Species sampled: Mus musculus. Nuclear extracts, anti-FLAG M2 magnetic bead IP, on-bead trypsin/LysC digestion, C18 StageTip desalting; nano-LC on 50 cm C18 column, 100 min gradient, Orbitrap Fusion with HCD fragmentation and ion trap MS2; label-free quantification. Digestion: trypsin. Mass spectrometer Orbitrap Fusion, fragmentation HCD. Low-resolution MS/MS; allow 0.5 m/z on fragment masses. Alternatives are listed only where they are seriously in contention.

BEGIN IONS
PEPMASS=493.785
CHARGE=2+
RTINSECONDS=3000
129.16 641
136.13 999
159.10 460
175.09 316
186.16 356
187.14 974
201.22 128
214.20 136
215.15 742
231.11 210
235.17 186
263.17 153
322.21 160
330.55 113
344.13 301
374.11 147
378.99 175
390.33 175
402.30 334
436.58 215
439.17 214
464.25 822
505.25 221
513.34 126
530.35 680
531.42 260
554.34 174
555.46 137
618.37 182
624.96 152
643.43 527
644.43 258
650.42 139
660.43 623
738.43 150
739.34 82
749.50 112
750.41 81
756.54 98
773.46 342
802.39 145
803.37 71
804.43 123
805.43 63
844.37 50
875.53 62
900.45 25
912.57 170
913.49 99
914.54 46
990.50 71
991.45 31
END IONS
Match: DDLIKVQR
Probability correct: 99%
Backbone bonds with an ion: 6 of 7
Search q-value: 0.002
Protein's organism: Mus musculus
Measured neutral mass: 985.555 Da
Peak annotations: y1+ at 175.09 | y3+ at 402.30 | y4+ at 530.35 | y5+ at 643.43 | y5++ at 322.21 | y6+ at 756.54 | y6++ at 378.99 | y7++ at 436.58 | b2+ at 231.11 | b3+ at 344.13 | y4-NH3+ at 513.34 | b4-H2O+ at 439.17 | y4+ isotope at 531.42 | y5+ isotope at 644.43